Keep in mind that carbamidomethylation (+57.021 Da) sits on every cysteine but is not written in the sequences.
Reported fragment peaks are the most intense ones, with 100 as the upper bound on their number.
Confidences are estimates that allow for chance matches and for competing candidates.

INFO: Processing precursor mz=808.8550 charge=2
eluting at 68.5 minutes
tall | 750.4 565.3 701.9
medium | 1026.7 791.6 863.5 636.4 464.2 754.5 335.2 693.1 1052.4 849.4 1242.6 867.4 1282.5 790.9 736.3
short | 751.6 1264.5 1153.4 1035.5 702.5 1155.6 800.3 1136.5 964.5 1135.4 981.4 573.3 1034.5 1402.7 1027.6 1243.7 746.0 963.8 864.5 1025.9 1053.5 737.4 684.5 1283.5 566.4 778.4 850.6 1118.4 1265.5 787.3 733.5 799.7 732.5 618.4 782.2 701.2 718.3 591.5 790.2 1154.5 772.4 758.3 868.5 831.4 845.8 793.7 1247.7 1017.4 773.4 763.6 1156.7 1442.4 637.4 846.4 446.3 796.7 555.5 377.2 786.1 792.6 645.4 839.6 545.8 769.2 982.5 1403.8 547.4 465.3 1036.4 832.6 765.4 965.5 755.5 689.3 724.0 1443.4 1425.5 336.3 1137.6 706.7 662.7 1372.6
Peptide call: TLCSEYLNATECR - secure
Modifications: only the fixed ones; Intensity explained: 67%; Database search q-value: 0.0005; Organism: Saccharomyces cerevisiae; Neutral mass: 1615.695 Da; Order not shown by the fragments: T1-L2, C12-R13
Fragment ions: 335.2 = y2+ | 446.3 = y3-H2O+ | 464.2 = y3+ | 465.3 = y3+ isotope | 565.3 = y4+ | 566.4 = y4+ isotope | 573.3 = b5-H2O+ | 618.4 = y5-H2O+ | 636.4 = y5+ | 637.4 = y5+ isotope | 701.9 = y11++ | 733.5 = y6-NH3+ | 736.3 = b6-H2O+ | 737.4 = b6-H2O+ isotope | 750.4 = y6+ | 751.6 = y6+ isotope | 754.5 = b6+ | 755.5 = b6+ isotope | 846.4 = y7-NH3+ | 849.4 = b7-H2O+ | 850.6 = b7-H2O+ isotope | 863.5 = y7+ | 864.5 = y7+ isotope | 867.4 = b7+ | 868.5 = b7+ isotope | 964.5 = b8-NH3+ | 965.5 = b8-NH3+ isotope | 981.4 = b8+ | 982.5 = b8+ isotope | 1026.7 = y8+ | 1027.6 = y8+ isotope | 1034.5 = b9-H2O+ | 1035.5 = b9-NH3+ | 1036.4 = b9-NH3+ isotope | 1136.5 = b10-NH3+ | 1153.4 = b10+ | 1154.5 = b10+ isotope | 1155.6 = y9+ | 1156.7 = y9+ isotope | 1242.6 = y10+ | 1243.7 = y10+ isotope | 1282.5 = b11+ | 1283.5 = b11+ isotope | 1402.7 = y11+ | 1403.8 = y11+ isotope

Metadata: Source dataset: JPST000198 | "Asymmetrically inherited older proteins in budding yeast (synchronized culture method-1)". This one is from Saccharomyces cerevisiae. The sample: material: mother cells; treatment: alpha-factor synchronization; time: one cell cycle after G1 release; fraction: fraction 4. The protein sample was treated with trypsin for digestion. The spectra were recorded on LTQ Orbitrap. Low-resolution MS/MS; allow 0.5 m/z on fragment masses.